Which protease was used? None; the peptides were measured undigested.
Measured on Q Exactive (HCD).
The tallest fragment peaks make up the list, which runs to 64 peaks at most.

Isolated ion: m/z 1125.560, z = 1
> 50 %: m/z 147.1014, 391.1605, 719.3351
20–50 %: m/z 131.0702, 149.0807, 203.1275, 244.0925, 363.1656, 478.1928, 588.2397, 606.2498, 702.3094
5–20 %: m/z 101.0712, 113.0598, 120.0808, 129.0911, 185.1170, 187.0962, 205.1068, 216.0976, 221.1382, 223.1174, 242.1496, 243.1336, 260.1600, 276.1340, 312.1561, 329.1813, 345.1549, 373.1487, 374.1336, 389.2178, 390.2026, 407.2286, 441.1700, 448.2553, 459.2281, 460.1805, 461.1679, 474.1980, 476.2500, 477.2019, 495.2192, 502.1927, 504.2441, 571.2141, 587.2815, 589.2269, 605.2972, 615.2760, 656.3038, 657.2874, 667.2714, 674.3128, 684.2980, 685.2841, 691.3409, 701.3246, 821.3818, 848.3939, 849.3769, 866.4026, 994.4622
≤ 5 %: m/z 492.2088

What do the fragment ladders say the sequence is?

The neutral mass calculated from the precursor m/z 1125.560 and charge 1+ is 1124.553 Da.

With a proton (1.007) as the starting point, the b ladder from the N-terminus reads:
b2 244.0925: +243.0852 = possibly D + Q, or E + N, or G + W (order not shown)
b3 391.1605: +147.0680 = F
b4 478.1928: +87.0323 = S
b5 606.2498: +128.0570 = Q
b6 719.3351: +113.0853 = L/I
b7 866.4026: +147.0675 = F
b8 994.4622: +128.0596 = Q
Whole peptide (MH+, less water) minus the last b ion: 113.09 = L/I

Sequence with mass gaps: <gap 243.0852>FSQLFQL. Leu and Ile weigh the same, so both are written L.

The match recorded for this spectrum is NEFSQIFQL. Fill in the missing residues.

The gap of 243.0852 is NE, calculated 243.086.
The peptide's calculated mass is 1124.550 Da.

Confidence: very high, 99%
Ions assigned:
immonium Q	101.0712
immonium F	120.0808
a2	216.0976
y2-H2O	242.1496
b2	244.0925
y2	260.1600
int FQ	276.1340
int SQI	329.1813
a3	363.1656
y3-H2O	389.2178
b3	391.1605
y3	407.2286
b4-H2O	460.1805
b4-NH3	461.1679
int FSQI	476.2500
b4	478.1928
int EFSQ	492.2088
b5-H2O	588.2397
b5-NH3	589.2269
b5	606.2498
a6	691.3409
b6-H2O	701.3246
b6-NH3	702.3094
b6	719.3351
b7-H2O	848.3939
b7-NH3	849.3769
b7	866.4026
b8	994.4622